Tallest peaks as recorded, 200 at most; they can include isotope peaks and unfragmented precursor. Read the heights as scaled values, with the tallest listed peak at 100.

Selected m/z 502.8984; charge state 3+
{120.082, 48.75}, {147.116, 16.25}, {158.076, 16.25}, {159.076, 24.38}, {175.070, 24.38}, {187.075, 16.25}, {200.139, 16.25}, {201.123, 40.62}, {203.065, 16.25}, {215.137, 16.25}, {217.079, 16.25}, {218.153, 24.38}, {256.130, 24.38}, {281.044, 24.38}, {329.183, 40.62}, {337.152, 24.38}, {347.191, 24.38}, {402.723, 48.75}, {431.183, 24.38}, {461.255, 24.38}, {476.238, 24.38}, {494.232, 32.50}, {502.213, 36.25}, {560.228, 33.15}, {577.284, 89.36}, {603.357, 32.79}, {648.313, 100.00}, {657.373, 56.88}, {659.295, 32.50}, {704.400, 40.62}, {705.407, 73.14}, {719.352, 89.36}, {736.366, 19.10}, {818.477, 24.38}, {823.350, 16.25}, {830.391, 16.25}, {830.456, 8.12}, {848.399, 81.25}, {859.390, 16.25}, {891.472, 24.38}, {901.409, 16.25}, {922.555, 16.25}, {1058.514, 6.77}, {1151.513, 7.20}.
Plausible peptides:
1. DSVEEVEAATEEAK, almost certain
Modified residues: none | Monoisotopic mass: 1505.6733 Da | Bonds covered: 11 of 13 | Species: Cicer arietinum | Observed mass: 1505.673 Da | Stretches of unproven order: D1-S2, V3-E4
Interpreted peaks:
147.12 y(1)
218.15 y(2)
347.19 y(3)
476.24 y(4)
577.28 y(5)
648.31 y(6)
719.35 y(7)
848.40 y(8)
203.07 b(2)
431.18 b(4)
560.23 b(5)
659.30 b(6)
200.14 y(2)-H2O
201.12 y(2)-NH3
329.18 y(3)-H2O
830.39 y(8)-H2O
1058.51 y(10)-H2O
175.07 a(2)

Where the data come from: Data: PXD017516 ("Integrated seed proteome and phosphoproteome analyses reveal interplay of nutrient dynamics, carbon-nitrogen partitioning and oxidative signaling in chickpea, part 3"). Material from Cicer arietinum was analysed. Experimental condition: material: seed; extract: TiO2 phosphopeptide enrichment. Proteolysis: trypsin. The instrument used was TripleTOF 6600.